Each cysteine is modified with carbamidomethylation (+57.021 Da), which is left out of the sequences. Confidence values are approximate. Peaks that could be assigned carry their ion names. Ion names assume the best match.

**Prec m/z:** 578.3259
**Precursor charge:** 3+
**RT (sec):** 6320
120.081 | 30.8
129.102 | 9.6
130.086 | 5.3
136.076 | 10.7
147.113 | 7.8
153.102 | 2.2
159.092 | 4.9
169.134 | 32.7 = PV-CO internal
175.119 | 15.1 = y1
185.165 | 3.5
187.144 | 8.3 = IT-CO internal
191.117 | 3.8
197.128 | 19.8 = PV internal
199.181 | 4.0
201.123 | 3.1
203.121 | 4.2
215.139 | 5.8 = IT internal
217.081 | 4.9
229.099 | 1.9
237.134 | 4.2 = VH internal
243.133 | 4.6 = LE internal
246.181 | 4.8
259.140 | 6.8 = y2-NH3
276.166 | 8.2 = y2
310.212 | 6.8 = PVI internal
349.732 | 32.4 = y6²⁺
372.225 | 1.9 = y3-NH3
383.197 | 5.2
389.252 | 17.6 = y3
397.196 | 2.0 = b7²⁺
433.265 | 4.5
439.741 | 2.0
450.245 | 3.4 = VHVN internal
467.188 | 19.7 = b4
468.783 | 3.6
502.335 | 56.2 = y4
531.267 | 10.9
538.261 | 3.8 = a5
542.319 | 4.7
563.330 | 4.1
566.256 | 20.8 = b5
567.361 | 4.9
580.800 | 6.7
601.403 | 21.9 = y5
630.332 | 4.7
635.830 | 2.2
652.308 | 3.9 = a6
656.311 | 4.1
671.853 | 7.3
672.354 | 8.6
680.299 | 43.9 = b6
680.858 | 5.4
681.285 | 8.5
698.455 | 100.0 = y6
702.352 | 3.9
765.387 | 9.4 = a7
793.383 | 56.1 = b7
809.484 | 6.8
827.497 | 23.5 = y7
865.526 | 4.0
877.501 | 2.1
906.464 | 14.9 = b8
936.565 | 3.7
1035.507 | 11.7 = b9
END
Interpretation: DDVHVNILEPVIITR
Probability: 99%
PTMs: none | Elemental formula: C77H129N21O24 | Monoisotopic mass: 1731.9519 Da | Share of listed intensity explained: 73% | Bonds covered: 11 of 14 | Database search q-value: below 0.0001 | Protein match: Uncharacterized protein (NEMVEDRAFT_v1g247592, A7SV43) | Location: 287-301 | Precursor neutral mass: 1731.956 Da | Order taken from the database: D1-H4

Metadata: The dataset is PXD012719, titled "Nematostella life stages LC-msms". The sample analysed here came from Nematostella vectensis. Protease used: trypsin. Run on Q Exactive, fragmented with HCD.